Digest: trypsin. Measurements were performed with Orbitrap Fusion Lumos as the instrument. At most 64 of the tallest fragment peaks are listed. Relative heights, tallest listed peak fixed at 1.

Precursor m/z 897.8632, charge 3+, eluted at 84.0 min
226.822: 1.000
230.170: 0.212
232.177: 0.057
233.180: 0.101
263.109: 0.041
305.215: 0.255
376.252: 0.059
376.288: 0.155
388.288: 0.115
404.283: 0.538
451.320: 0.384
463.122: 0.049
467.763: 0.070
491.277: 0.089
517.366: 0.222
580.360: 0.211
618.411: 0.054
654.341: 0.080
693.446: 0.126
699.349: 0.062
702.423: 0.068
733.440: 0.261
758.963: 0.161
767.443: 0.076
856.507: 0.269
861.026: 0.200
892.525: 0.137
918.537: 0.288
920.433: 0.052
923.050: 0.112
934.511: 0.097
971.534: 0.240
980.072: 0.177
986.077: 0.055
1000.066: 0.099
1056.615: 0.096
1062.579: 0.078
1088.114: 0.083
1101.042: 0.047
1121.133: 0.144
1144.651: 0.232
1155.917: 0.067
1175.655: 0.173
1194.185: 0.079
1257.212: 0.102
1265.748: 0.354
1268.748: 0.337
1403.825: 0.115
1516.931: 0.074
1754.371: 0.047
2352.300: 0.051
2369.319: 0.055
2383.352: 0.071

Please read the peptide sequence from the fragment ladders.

Since the precursor at m/z 897.8632 has charge 3+, its neutral mass is 2690.568 Da.

y ions: C-terminus first, starting mass water plus a proton (19.018):
y1 451.320: +432.302 = K(+304.21)
y2 580.360: +129.040 = E
y3 693.446: +113.086 = L/I
y4 856.507: +163.061 = Y
y5 971.534: +115.027 = D
y6 1403.825: +432.291 = K(+304.21)
Mass difference, last y ion to MH+: 1287.75 = a gap, left open

b-ion series, N-terminus onward, starting at 1.007 (a proton):
b1 404.283: +403.276 = V with the terminal +304.21
b2 517.366: +113.083 = L/I
b3 618.411: +101.045 = T
b4 733.440: +115.029 = D
b6 934.511: +201.071 = possibly N + S (order not shown)
b7 1062.579: +128.068 = Q
b8 1175.655: +113.076 = L/I

b 1175.655 plus y 1403.825 differs from the neutral mass plus two protons by 113.10 = L/I

Combined: [+304.2071]-VLTD[201.071 Da]QLLK[+304.2071]DYLEK[+304.2071]. These steps give only the mass of each gap. Any L could be I.

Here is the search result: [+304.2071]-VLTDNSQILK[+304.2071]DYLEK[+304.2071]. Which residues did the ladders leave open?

201.071 = NS (calculated 201.075)
Its calculated mass is 2690.568 Da, and the precursor gives 2690.568.

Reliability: 99%
Fragment matches: 451.320 -> y1, 580.360 -> y2, 693.446 -> y3, 856.507 -> y4, 971.534 -> y5, 1403.825 -> y6, 702.423 -> y6(2+), 1516.931 -> y7, 758.963 -> y7(2+), 923.050 -> y10(2+), 980.072 -> y11(2+), 1088.114 -> y13(2+), 1144.651 -> y14(2+), 404.283 -> b1, 517.366 -> b2, 618.411 -> b3, 733.440 -> b4, 934.511 -> b6, 1062.579 -> b7, 1175.655 -> b8, 861.026 -> b10(2+), 918.537 -> b11(2+), 1000.066 -> b12(2+), 1056.615 -> b13(2+), 1121.133 -> b14(2+), 376.288 -> a1, 305.215 -> cleaved tag